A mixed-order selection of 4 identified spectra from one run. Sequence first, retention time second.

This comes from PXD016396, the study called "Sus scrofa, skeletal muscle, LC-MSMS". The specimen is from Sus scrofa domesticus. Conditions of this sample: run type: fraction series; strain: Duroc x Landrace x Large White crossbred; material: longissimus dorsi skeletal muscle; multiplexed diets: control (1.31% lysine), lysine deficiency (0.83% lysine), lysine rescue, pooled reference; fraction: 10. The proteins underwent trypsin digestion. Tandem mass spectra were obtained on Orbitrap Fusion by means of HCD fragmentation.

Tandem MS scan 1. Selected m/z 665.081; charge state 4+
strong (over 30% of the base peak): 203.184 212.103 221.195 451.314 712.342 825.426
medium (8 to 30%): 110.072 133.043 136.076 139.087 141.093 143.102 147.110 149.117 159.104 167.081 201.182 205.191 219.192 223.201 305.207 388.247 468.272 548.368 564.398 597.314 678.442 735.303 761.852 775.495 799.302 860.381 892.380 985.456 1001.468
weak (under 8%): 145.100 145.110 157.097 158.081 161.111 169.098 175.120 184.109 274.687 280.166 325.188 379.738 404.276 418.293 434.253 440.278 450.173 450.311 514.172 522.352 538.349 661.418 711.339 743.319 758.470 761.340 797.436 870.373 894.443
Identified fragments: 110.072 [imm(H)], 133.043 [imm(C(cam))], 136.076 [imm(Y)], 212.103 [PN internal], 325.188 [PNI internal], 379.738 [y4-NH3²⁺], 388.247 [y4²⁺], 440.278 [a1], 451.314 [y1], 468.272 [b1], 514.172 [HNM(+15.99)D internal], 564.398 [y2], 597.314 [b2], 661.418 [y3-NH3], 678.442 [y3], 712.342 [b3], 758.470 [y4-NH3], 761.340 [b10²⁺], 775.495 [y4], 825.426 [b4], 892.380 [b12²⁺], 985.456 [b5]
Ranked matches:
#1 (+304.21)-YEDIC(+57.02)PSTHNM(+15.99)DVPNIK(+304.21) (prob. 99%)
RT (min): 44.8

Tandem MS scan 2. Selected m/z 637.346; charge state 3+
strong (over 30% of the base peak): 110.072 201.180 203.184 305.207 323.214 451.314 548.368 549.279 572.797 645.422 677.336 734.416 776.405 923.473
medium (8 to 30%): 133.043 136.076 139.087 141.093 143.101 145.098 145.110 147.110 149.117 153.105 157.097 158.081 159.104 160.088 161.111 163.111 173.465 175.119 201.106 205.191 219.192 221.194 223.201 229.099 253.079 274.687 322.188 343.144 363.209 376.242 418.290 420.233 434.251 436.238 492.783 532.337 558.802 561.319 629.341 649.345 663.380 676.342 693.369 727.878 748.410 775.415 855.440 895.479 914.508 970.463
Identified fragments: 274.687 [y2²⁺], 323.214 [y3²⁺], 343.144 [PMN internal], 434.251 [b1], 451.314 [y1], 548.368 [y2], 549.279 [b2], 645.422 [y3], 649.345 [a3], 677.336 [b3], 748.410 [a4], 776.405 [b4], 895.479 [a5], 923.473 [b5]
Ranked matches:
#1 (+304.21)-EDQVFPMNPPK(+304.21) (prob. 99%)
RT (min): 45.4

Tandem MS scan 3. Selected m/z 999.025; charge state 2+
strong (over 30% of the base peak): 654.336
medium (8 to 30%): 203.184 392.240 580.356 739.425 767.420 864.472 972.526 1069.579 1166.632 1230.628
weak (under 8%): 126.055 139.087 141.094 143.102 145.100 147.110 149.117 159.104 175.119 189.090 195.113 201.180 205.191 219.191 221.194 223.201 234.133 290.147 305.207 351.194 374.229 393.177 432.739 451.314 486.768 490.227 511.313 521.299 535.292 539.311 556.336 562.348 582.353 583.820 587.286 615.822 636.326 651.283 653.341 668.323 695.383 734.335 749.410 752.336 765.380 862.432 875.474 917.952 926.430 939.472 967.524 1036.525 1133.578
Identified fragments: 195.113 [PP internal], 392.240 [b1], 451.314 [y1], 511.313 [a2], 521.299 [b2-H2O], 539.311 [b2], 562.348 [y2-H2O], 580.356 [y2], 583.820 [y8-CH4SO²⁺], 615.822 [y8²⁺], 636.326 [b3-H2O], 654.336 [b3], 695.383 [y3], 739.425 [a4], 749.410 [b4-H2O], 767.420 [b4], 864.472 [b5], 875.474 [y5-CH4SO], 939.472 [y5], 972.526 [y6-CH4SO], 1036.525 [y6], 1069.579 [y7-CH4SO], 1133.578 [y7], 1166.632 [y8-CH4SO], 1230.628 [y8]
Ranked matches:
#1 (+304.21)-SFDIPPPPM(+15.99)DEK(+304.21) (prob. 99%)
RT (min): 46.6

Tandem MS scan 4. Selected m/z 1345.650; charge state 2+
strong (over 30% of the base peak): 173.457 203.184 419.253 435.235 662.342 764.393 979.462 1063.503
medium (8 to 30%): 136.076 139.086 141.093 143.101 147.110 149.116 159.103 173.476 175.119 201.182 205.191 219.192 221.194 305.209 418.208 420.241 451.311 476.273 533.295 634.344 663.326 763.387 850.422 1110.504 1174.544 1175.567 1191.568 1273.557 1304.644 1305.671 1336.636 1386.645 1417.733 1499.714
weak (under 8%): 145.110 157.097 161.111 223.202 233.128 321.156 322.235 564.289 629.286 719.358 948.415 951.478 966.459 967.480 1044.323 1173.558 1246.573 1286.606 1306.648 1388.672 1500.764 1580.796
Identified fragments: 136.076 [imm(Y)], 175.119 [y1], 321.156 [y2-NH3], 418.208 [y3-NH3], 419.253 [b1], 435.235 [y3], 476.273 [b2], 533.295 [b3], 634.344 [a4], 662.342 [b4], 763.387 [b5], 764.393 [y6], 850.422 [b6], 966.459 [y8], 979.462 [b7], 1063.503 [y9], 1110.504 [b8], 1173.558 [y10-H2O], 1174.544 [y10-NH3], 1191.568 [y10], 1273.557 [b9], 1304.644 [y11], 1336.636 [p-H2O²⁺], 1386.645 [b10], 1417.733 [y12], 1580.796 [y13]
Ranked matches:
#1 (+304.21)-NGGETSEMYLIQPSDSIEPYR (prob. 99%)
RT (min): 59.0